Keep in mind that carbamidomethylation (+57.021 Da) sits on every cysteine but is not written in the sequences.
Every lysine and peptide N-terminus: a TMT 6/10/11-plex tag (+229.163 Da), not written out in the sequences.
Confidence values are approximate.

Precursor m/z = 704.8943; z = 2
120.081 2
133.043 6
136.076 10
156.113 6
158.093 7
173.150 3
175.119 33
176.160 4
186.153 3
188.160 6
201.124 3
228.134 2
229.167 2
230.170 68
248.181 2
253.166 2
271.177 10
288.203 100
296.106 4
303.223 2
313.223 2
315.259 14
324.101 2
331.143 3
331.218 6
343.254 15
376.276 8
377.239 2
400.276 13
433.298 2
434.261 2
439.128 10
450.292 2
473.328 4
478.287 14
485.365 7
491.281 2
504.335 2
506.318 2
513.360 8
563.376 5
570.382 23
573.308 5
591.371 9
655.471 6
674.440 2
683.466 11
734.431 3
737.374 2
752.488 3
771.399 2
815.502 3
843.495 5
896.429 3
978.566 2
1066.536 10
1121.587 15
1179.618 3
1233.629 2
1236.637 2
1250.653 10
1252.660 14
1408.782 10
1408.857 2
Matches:
#1 IGIGICYDIR - 99%
Mods: only the fixed ones | Formula: C60[13C]4H106N15[15N]O17S | Mass error: -0.5 ppm | Share of listed intensity explained: 73% | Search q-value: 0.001 | Neutral mass: 1407.774 Da | Order not fixed by the main ion series: Y7-D8
Ions assigned: 133.043: imm C(cam), 136.076: imm Y, 158.093: y1-NH3, 175.119: y1, 228.134: GIG internal, 230.170: cleaved tag, 271.177: y2-NH3, 288.203: y2, 296.106: CY-CO internal, 315.259: a1, 324.101: CY internal, 331.143: GIC internal, 343.254: b1, 400.276: b2, 439.128: CYD internal, 485.365: a3, 513.360: b3, 570.382: b4, 655.471: a5, 683.466: b5, 815.502: a6, 843.495: b6, 896.429: y7, 1066.536: y9, 1121.587: b8, 1408.782: p

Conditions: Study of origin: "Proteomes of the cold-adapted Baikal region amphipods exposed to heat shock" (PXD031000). Sample details: organism: Eulimnogammarus cyaneus; material: whole body; mixed conditions: heat shock (24.6 °C, 24 h), control 6 °C before and after exposition, pooled reference. The digestion used trypsin. MS/MS acquired on Q Exactive. The peak lists were processed by MaxQuant, which moves fragments of known charge to their 1+ m/z.